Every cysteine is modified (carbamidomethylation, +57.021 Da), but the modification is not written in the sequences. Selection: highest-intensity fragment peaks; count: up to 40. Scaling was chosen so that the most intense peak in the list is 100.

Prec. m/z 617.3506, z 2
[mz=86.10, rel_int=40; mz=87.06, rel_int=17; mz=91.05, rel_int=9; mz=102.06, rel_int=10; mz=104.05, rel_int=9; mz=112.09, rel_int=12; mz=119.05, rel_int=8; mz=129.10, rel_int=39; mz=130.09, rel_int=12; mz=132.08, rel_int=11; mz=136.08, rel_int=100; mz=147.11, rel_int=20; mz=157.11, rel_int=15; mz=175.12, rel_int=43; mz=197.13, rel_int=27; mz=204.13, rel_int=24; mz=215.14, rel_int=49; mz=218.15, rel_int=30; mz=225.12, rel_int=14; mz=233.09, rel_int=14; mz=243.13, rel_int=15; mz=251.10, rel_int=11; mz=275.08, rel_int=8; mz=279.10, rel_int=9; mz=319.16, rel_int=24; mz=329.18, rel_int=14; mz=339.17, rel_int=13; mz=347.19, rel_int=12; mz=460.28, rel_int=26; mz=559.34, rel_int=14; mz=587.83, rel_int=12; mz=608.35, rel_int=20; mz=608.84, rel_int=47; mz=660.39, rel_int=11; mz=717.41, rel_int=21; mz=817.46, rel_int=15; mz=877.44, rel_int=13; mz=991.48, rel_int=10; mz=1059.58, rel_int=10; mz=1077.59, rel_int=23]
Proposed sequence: RPYTVSLIER (fairly confident)
Elemental formula: C55H92N16O16; Calculated mass: 1232.6877 Da; Backbone bonds with an ion: 3 of 9; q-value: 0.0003; Protein: Ribosome maturation protein SBDS (sbds, A0A8P4GAW9); Protein's organism: Dicentrarchus labrax; Stretches of unproven order: P2-L7, I8-E9
Assigned peaks: {"y1": 175.12, "y9": 1077.59, "b7": 817.46, "b9": 1059.58, "y1-H2O": 157.11, "parent-H2O++": 608.35, "parent-NH3++": 608.84, "L/I immonium": 86.10, "E immonium": 102.06, "R-NH3 immonium": 112.09, "Y immonium": 136.08}

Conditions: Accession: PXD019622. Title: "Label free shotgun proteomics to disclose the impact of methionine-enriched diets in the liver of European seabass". The material is from Dicentrarchus labrax. Sample details: material: liver; time: 85 days of feeding. Cleavage enzyme: trypsin. Recorded on Q Exactive.